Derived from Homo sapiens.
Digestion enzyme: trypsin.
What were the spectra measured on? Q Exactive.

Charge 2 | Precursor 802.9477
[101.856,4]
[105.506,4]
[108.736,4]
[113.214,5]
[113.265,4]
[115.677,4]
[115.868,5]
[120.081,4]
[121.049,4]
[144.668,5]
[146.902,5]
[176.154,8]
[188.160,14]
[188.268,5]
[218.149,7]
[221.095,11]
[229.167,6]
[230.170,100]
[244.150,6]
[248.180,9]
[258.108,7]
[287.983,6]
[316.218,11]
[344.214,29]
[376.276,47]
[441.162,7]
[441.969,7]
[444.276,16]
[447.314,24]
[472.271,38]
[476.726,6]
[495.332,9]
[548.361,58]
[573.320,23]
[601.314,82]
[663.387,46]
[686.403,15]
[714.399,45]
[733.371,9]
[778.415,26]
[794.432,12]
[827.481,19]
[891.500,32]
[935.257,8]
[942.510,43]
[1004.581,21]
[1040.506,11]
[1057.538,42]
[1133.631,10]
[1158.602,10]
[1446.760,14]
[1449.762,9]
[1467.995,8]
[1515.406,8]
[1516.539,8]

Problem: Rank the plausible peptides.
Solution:
  [TMT6plex]-NQEILDDTAK[TMT6plex] | 99%

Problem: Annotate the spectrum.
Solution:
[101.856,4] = n/a
[105.506,4] = n/a
[108.736,4] = n/a
[113.214,5] = n/a
[113.265,4] = n/a
[115.677,4] = n/a
[115.868,5] = n/a
[120.081,4] = n/a
[121.049,4] = n/a
[144.668,5] = n/a
[146.902,5] = n/a
[176.154,8] = n/a
[188.160,14] = n/a
[188.268,5] = n/a
[218.149,7] = n/a
[221.095,11] = n/a
[229.167,6] = n/a
[230.170,100] = intact tag
[244.150,6] = n/a
[248.180,9] = n/a
[258.108,7] = int QE
[287.983,6] = n/a
[316.218,11] = a1
[344.214,29] = b1
[376.276,47] = y1
[441.162,7] = n/a
[441.969,7] = n/a
[444.276,16] = a2
[447.314,24] = y2
[472.271,38] = b2
[476.726,6] = n/a
[495.332,9] = n/a
[548.361,58] = y3
[573.320,23] = a3
[601.314,82] = b3
[663.387,46] = y4
[686.403,15] = a4
[714.399,45] = b4
[733.371,9] = n/a
[778.415,26] = y5
[794.432,12] = p-17^2
[827.481,19] = b5
[891.500,32] = y6
[935.257,8] = n/a
[942.510,43] = b6
[1004.581,21] = y7
[1040.506,11] = b7-17
[1057.538,42] = b7
[1133.631,10] = y8
[1158.602,10] = n/a
[1446.760,14] = n/a
[1449.762,9] = n/a
[1467.995,8] = n/a
[1515.406,8] = n/a
[1516.539,8] = n/a

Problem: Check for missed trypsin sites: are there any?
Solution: None present.